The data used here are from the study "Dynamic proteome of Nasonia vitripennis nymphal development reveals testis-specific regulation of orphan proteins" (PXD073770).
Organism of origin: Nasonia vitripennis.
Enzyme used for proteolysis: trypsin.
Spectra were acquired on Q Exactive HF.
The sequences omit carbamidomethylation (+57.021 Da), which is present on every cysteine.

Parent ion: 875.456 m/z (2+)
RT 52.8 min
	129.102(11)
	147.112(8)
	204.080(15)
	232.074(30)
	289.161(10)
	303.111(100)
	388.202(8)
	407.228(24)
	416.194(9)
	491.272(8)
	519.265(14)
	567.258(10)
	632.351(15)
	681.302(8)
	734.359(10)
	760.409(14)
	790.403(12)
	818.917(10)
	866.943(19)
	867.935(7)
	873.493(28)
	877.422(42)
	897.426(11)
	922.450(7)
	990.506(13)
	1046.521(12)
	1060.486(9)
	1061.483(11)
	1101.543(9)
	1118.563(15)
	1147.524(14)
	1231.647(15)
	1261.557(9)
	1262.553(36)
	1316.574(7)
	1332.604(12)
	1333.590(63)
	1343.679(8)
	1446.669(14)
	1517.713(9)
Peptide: LGPNHLQLPVNCPYK
Estimated probability: 99%
Modifications: only the fixed ones
Elemental formula: C79H124N22O21S
Calculated monoisotopic mass: 1748.9032 Da
Bond coverage: 10 of 14
Protein: Catalase (A0A7M7QCG1)
Protein positions: 468-482
Species: Nasonia vitripennis
Order not fixed by the main ion series: P3-H5, P9-V10, P13-Y14
Assigned peaks:
- 877.422: y(7)
- 873.493: b(8)
- 407.228: y(3)
- 866.943: precursor-NH3++
- 1118.563: y(9)
- 632.351: b(6)
- 1231.647: y(10)
- 760.409: b(7)
- 519.265: b(5)
- 990.506: y(8)
- 790.403: y(13)++
- 129.102: y(1)-H2O
- 818.917: y(14)++
- 567.258: y(4)
- 1101.543: y(9)-NH3
- 491.272: a(5)
- 681.302: y(5)
- 1343.679: b(12)
- 147.112: y(1)
Looks chimeric with: CAAIANSYYTCAINR/2 at m/z 874.40, with b(2) 232.074, y(2) 289.161, b(3) 303.111, b(4) 416.194, y(6) 734.359, y(7) 897.426, y(8) 1060.486, y(9) 1147.524, y(10) 1261.557, y(11) 1332.604